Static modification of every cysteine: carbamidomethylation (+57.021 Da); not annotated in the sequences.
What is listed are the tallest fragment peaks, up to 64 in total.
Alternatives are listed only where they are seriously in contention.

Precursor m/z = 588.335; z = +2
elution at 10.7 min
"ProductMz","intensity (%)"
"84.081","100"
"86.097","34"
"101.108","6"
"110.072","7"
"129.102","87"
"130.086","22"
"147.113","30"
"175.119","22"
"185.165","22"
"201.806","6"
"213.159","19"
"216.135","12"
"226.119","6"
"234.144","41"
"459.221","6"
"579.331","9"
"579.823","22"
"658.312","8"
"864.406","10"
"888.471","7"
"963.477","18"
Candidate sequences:
1. KSQDKLELSK - high
Mods: none | Intensity explained: 75% | Bond coverage: 4 of 9 | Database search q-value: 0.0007 | Source protein: Large ribosomal subunit protein bL33A (rpmG1, Q1D7V0) | Residues: 29-38 | Observed mass: 1174.655 Da | Order taken from the database: K1-S2, Q3-D4, K5-L8
Fragment annotation:
84.081  immonium K-17
86.097  immonium L/I
101.108  a1
129.102  y1-18
130.086  y1-17
147.113  y1
216.135  b2
234.144  y2
459.221  b4
579.331  precursor-18^2
579.823  precursor-17^2

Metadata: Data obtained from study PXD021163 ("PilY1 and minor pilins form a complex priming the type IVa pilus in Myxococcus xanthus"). This sample is of Myxococcus xanthus DK 1622 origin. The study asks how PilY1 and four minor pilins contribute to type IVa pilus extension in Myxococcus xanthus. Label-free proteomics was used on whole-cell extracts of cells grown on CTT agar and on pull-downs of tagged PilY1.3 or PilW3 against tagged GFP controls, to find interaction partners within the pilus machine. Experimental condition: strain: DK1622 derivative. The digestion used trypsin. Instrument = Q Exactive.